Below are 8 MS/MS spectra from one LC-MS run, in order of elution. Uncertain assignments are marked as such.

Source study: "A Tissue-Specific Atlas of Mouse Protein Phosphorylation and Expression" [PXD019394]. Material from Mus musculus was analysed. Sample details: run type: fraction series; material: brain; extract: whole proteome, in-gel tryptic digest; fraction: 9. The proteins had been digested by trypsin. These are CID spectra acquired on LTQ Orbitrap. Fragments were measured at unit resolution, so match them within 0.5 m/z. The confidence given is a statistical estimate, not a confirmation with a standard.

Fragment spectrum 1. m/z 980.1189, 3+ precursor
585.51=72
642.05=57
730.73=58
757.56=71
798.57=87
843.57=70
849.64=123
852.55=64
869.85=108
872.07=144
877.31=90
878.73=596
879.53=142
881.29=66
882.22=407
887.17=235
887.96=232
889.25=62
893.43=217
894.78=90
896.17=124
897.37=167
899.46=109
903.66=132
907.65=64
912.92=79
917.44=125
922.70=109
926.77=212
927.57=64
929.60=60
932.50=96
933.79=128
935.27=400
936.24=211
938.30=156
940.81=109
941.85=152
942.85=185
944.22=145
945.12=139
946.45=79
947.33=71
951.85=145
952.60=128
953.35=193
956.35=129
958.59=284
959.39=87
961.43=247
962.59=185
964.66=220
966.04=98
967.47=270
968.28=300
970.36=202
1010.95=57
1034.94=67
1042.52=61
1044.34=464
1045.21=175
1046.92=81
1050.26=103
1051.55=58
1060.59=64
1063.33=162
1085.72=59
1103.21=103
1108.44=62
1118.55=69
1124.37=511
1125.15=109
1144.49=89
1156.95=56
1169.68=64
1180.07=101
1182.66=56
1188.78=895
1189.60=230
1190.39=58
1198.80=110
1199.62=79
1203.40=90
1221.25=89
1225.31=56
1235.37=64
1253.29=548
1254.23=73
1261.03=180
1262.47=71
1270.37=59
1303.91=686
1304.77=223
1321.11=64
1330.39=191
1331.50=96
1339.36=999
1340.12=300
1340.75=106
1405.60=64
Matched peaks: {"757.56": "y7+", "1169.68": "y10+ +QM[Oxidation]H", "798.57": "y14++", "878.73": "y15++ +C[Carbamidomethyl]", "935.27": "y16++ +I", "1044.34": "y18++ +FA", "1124.37": "y19++ +C[Carbamidomethyl]", "1188.78": "y20++ +E", "1253.29": "y21++ +E", "1303.91": "y22++ +T", "1339.36": "y23++ +A", "1182.66": "b10+", "1051.55": "b9-H2O+", "970.36": "y17++ or a8+"}
What it could be:
* LFATEEC[Carbamidomethyl]FAIC[Carbamidomethyl]NQALQM[Oxidation]HGGYGYLK at M+1 (65%)
* LFATEEC[Carbamidomethyl]FAIC[Carbamidomethyl]N[Deamidated]QALQM[Oxidation]HGGYGYLK (25%)
* LFATEEC[Carbamidomethyl]FAIC[Carbamidomethyl]NQ[Deamidated]ALQM[Oxidation]HGGYGYLK (5%)
The extra dalton could be deamidation or an isotope peak.
Taxon: Mus musculus
Measured neutral mass: 2937.335 Da (M+1 peak)

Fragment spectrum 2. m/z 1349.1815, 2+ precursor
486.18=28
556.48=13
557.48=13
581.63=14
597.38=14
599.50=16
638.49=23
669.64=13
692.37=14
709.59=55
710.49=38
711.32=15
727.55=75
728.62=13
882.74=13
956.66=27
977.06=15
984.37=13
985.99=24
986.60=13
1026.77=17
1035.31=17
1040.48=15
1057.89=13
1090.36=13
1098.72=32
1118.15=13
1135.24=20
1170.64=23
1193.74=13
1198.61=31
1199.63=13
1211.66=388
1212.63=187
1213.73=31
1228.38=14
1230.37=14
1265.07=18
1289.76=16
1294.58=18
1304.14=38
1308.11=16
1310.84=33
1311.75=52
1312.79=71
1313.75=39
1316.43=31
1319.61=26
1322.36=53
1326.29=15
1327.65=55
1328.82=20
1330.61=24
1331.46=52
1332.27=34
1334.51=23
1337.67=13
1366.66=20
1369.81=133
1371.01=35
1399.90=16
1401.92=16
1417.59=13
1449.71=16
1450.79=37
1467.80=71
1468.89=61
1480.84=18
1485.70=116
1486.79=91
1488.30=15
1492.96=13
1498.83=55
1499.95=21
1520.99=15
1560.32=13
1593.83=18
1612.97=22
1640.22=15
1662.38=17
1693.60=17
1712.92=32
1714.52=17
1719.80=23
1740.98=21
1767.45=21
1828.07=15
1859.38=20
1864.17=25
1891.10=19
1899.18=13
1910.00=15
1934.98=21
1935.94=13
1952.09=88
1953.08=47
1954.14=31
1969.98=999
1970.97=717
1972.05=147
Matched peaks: {"1211.66": "y12+", "1312.79": "y13+ +T", "1369.81": "y14+ +G", "1498.83": "y15+ +E", "1969.98": "y19+", "1135.24": "y22++ +SLV", "727.55": "b7+", "1198.61": "b11+", "1327.65": "b12+ +E", "1485.70": "b14+ +GT", "1740.98": "b17+ +PGT", "1952.09": "y19-H2O+", "709.59": "b7-H2O+", "1310.84": "b12-NH3+", "1366.66": "b13-H2O+", "1467.80": "b14-H2O+", "728.62": "b7+ M+1", "1199.63": "b11+ M+1", "1212.63": "y12+ M+1", "1313.75": "y13+ M+1", "1328.82": "b12+ M+1", "1371.01": "y14+ M+1", "1468.89": "b14-H2O+ M+1", "1486.79": "b14+ M+1", "1499.95": "y15+ M+1", "1970.97": "y19+ M+1"}
What it could be:
* LQDASLVPC[Carbamidomethyl]TLEGTPGTSAELNLGPR at M+1 (99%)
Formula: C114H190N32O41S
Share of listed intensity explained: 67%
Taxon: Mus musculus
Measured neutral mass: 2696.348 Da (M+1 peak)

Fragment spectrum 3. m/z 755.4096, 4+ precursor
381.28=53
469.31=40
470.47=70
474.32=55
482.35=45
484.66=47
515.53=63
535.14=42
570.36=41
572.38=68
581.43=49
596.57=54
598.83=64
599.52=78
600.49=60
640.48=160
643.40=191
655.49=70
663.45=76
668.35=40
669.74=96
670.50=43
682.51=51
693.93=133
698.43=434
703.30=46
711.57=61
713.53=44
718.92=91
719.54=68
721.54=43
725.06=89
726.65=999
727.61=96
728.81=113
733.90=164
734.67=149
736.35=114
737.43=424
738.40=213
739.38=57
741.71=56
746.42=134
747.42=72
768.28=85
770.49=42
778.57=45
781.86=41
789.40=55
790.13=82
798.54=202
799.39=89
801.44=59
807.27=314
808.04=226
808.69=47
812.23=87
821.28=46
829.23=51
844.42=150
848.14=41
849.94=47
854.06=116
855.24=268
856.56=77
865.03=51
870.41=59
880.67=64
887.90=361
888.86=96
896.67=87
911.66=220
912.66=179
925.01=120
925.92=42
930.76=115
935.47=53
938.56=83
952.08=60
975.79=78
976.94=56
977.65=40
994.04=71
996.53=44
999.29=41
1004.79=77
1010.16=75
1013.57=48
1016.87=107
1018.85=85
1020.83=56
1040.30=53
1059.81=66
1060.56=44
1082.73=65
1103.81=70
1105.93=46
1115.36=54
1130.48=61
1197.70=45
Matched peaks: {"896.67": "y7+", "733.90": "y12++", "798.54": "y13++ +E", "855.24": "y14++ +I", "911.66": "y15++ +I", "737.43": "y18+++ +EEE", "807.27": "y20+++ +PL", "887.90": "y22+++ +LE", "930.76": "y23+++ +K", "938.56": "b8+", "725.06": "y12-H2O++"}
What it could be:
* DLKLEPLEEEIIEEN[Deamidated]TKPHIMLVQR at M+1 (85%)
* other (15%)
Formula: C133H221N33O44S
Share of listed intensity explained: 23%
Taxon: Mus musculus
Measured neutral mass: 3017.609 Da (M+1 peak)

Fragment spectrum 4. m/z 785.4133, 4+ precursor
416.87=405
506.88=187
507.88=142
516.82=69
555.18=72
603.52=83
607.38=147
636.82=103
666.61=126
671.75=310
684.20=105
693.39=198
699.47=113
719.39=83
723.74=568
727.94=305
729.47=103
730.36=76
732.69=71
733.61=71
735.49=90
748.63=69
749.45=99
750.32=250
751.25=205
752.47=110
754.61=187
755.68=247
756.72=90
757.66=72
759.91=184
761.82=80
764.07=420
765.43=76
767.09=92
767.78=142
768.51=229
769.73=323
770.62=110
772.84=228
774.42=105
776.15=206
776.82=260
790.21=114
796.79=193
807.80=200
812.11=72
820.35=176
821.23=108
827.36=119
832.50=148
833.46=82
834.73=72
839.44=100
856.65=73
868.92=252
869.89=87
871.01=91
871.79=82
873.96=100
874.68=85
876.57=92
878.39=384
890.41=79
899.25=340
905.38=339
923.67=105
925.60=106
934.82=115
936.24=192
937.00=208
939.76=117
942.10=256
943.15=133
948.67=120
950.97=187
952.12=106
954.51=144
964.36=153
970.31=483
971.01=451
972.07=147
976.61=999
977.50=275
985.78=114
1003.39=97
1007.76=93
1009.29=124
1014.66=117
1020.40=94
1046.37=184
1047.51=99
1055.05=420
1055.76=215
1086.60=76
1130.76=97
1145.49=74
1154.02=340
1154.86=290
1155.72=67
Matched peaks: {"607.38": "y5+", "735.49": "y6+ +Q", "832.50": "y7+ +P", "416.87": "y7++", "764.07": "y13++", "820.35": "y14++ +L", "878.39": "y15++ +D", "934.82": "y16++ +L", "748.63": "y19+++ +LDF", "976.61": "y25+++", "750.32": "b13++", "1055.05": "b18++", "1154.02": "b20++ +PT", "833.46": "y7+ M+1"}
What it could be:
* VLTLSERPLDFLDLER[Deamidated]PLPTPQSEESR (60%)
* VLTLSERPLDFLDLERPLPTPQ[Deamidated]SEESR (15%)
* other (25%)
The peaks do not settle the modification site.
Measured neutral mass: 3137.624 Da

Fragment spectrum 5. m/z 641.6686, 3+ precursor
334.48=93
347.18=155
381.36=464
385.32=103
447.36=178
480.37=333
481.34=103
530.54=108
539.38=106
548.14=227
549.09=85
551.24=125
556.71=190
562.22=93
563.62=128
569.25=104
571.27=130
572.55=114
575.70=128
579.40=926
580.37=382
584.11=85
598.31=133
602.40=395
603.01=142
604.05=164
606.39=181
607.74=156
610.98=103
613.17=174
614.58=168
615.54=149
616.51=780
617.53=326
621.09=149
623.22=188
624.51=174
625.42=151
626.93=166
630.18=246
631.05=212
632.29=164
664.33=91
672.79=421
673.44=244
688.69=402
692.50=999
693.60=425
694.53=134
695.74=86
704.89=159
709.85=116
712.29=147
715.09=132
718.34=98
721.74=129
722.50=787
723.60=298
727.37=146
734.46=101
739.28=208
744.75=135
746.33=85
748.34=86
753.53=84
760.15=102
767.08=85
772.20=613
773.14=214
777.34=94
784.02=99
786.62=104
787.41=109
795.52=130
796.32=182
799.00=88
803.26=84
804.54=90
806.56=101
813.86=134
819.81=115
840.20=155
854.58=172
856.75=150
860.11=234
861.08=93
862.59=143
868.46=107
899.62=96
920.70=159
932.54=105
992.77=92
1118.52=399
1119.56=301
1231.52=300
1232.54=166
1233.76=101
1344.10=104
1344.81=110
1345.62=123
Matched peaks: {"381.36": "y3+ +YAK", "480.37": "y4+ +V", "579.40": "y5+ +V", "692.50": "y6+ +L", "602.40": "y11++", "688.69": "y13++ +N[Deamidated]G", "795.52": "y15++ +IT", "447.36": "b3+ +FWI", "932.54": "b8+", "1118.52": "b10+ +AD", "1231.52": "b11+ +I", "616.51": "b11++", "672.79": "b12++ +L", "722.50": "b13++ +V", "772.20": "b14++ +V", "481.34": "y4+ M+1", "580.37": "y5+ M+1", "693.60": "y6+ M+1", "1119.56": "b10+ M+1", "1232.54": "b11+ M+1"}
What it could be:
* FWITN[Deamidated]GPDADILVVYAK (95%)
Formula: C92H135N19O26
Precursor mass error: +0.7 ppm
Share of listed intensity explained: 44%
Taxon: Mus musculus
Measured neutral mass: 1921.984 Da

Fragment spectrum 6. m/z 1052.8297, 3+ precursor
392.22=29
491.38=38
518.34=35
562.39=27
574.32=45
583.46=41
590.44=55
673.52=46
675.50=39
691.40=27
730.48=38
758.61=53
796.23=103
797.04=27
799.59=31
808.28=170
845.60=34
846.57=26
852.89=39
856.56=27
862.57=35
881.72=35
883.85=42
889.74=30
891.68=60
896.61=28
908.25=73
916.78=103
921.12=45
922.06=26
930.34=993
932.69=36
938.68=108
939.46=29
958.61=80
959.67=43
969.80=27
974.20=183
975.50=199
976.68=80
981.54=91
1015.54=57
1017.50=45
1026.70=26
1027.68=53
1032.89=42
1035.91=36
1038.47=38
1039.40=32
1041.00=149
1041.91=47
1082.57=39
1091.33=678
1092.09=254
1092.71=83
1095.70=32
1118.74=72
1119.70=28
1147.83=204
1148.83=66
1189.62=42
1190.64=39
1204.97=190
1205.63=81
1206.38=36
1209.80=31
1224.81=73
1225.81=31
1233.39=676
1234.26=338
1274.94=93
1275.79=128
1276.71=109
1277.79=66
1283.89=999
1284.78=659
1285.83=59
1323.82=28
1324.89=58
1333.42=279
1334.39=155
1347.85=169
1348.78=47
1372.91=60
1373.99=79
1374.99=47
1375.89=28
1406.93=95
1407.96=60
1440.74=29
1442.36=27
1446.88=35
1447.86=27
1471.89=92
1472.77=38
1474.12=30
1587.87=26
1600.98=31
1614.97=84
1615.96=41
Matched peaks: {"1015.54": "y9+", "796.23": "y14++", "852.89": "y15++ +I", "916.78": "y16++ +Q", "974.20": "y17++ +D", "1091.33": "y19++ +SF", "1147.83": "y20++ +L", "1204.97": "y21++ +N", "1233.39": "y22++ +G", "1283.89": "y23++ +T", "1406.93": "y25++ +FV", "938.68": "y25+++", "1471.89": "y26++ +E", "981.54": "y26+++", "691.40": "b6+", "975.50": "b9+ +GNL", "976.68": "b9+ M+1"}
What it could be:
* VDEFVTGNLSFDQIN[Deamidated]QAFDLMHSGDSIR (50%)
* VDEFVTGNLSFDQINQ[Deamidated]AFDLMHSGDSIR (35%)
The peaks do not settle the modification site.
Taxon: Mus musculus
Measured neutral mass: 3155.467 Da

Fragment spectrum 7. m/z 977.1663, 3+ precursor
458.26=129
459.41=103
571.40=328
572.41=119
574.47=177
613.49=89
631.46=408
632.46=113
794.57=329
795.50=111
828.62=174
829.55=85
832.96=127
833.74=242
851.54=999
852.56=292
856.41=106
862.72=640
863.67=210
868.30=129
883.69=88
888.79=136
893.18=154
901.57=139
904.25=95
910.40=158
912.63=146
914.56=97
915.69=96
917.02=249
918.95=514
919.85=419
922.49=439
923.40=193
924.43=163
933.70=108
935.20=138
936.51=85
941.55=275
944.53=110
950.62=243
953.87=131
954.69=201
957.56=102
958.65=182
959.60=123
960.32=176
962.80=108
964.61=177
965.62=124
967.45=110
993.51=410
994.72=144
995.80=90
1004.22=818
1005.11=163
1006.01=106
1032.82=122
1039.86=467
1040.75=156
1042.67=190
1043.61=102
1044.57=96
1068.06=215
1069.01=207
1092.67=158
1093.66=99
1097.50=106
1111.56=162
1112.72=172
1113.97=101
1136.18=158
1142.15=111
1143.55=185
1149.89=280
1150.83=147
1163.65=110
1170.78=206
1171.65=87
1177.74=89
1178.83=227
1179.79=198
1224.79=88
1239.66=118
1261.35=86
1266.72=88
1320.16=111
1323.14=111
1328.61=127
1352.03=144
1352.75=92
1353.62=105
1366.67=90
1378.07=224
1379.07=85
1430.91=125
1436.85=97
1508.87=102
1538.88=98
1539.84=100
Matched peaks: {"459.41": "y4+", "574.47": "y5+ +N[Deamidated]", "631.46": "y6+ +G", "794.57": "y7+ +Y", "851.54": "y8+ +G", "922.49": "y9+ +A", "993.51": "y10+ +A", "1092.67": "y11+ +V", "571.40": "b6+", "1111.56": "b11+", "1239.66": "b12+ +Q", "1352.75": "b13+ +L", "1538.88": "b14+ +W", "862.72": "b16++ +QG", "918.95": "b17++ +I", "1004.22": "b19++ +VA", "1039.86": "b20++ +A", "1068.06": "b21++ +G", "1149.89": "b22++ +Y", "1378.07": "b27++", "572.41": "b6+ M+1", "632.46": "y6+ M+1", "795.50": "y7+ M+1", "852.56": "y8+ M+1", "923.40": "y9+ M+1", "1539.84": "b14+ M+1"}
What it could be:
* IPGFGVPC[Carbamidomethyl]PSVQLWQGIVAAGYGN[Deamidated]GQVR at M+1 (55%)
* other (45%)
Measured neutral mass: 2928.477 Da (M+1 peak)

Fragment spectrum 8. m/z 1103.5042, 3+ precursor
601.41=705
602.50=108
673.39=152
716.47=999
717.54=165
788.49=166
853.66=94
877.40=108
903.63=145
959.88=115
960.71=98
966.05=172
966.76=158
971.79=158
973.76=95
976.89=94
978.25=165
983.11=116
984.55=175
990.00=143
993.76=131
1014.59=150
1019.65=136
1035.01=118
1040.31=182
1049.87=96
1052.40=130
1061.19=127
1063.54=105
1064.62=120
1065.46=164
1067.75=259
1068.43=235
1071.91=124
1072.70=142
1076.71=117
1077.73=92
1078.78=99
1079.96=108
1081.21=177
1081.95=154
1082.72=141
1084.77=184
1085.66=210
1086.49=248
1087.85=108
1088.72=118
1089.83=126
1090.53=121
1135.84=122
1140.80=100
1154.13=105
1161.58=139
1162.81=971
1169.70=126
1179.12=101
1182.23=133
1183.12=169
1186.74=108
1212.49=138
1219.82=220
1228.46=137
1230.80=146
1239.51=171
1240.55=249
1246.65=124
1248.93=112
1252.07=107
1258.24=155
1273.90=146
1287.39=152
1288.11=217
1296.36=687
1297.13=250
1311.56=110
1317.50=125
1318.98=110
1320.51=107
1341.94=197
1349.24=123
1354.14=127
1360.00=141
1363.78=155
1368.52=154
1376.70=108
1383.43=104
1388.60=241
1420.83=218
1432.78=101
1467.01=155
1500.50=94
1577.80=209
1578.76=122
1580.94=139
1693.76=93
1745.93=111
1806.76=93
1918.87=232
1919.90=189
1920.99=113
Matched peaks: {"716.47": "y6+", "1186.74": "y10+", "1693.76": "b15+", "1806.76": "b16+ +L", "1296.36": "b23++", "601.41": "y5+ or b5+", "1354.14": "y24++ or b24++", "717.54": "y6+ M+1"}
What it could be:
* LWTLSAN[Deamidated]DMEDDSVDLIDSDELLDPEDLK at M+1 (60%)
* LWTLSANDMEDDSVDLIDSDELLDPEDLK at M+2 (30%)
The extra dalton could be deamidation or an isotope peak.
Taxon: Mus musculus
Measured neutral mass: 3307.491 Da (M+1 peak)